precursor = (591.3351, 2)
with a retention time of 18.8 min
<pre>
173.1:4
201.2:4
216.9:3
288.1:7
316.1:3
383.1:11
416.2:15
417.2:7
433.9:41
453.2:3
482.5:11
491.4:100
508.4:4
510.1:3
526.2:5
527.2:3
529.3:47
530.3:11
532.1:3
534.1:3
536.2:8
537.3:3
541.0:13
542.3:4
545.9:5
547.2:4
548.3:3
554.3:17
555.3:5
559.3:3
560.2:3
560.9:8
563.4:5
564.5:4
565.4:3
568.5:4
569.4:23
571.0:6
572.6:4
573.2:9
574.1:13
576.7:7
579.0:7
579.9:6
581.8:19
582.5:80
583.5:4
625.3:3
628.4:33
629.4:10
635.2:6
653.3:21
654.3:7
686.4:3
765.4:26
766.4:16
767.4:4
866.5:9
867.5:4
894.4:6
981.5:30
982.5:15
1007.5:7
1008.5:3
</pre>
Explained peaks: 416.2 (y3 +QLR), 529.3 (y4 +L), 628.4 (y5 +V), 765.4 (y6 +H), 383.1 (y6^2), 866.5 (y7 +T), 433.9 (y7^2), 981.5 (y8 +D), 491.4 (y8^2), 541.0 (y9^2 +V), 201.2 (b2 +TV), 316.1 (b3 +D), 417.2 (b4 +T), 554.3 (b5 +H), 653.3 (b6 +V), 894.4 (b8 +LQ), 1007.5 (b9 +L), 482.5 (y8-18^2), 536.2 (b5-18), 635.2 (b6-18), 173.1 (a2), 526.2 (a5), 625.3 (a6), 582.5 (parent-18^2), 530.3 (y4 iso1), 537.3 (b5-18 iso1), 555.3 (b5 iso1), 629.4 (y5 iso1), 654.3 (b6 iso1), 867.5 (y7 iso1), 982.5 (y8 iso1), 1008.5 (b9 iso1)
Peptide: TVDTHVLQLR
Assignment confidence: secure
Mods: none | Monoisotopic mass: 1180.6564 Da | Precursor mass error: -0.7 ppm | Explained intensity: 74% | Protein match: Transcriptional regulatory protein VxrB (vxrB, Q9KM23) | Position in protein: 216-225 | Precursor neutral mass: 1180.656 Da | Residues the ladder does not order: none

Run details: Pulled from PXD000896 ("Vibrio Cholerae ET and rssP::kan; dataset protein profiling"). The sample comes from Vibrio cholerae. Sample conditions: strain: N16961 (El Tor O1); material: culture supernatant; genotype: rssP::kan (rhombosortase VC1981 insertion mutant); medium: LB broth; fraction: gel segment 10. The proteins underwent trypsin digestion. MS instrument: LTQ Orbitrap Velos. Fragment masses are of low resolution, good to about 0.5 m/z.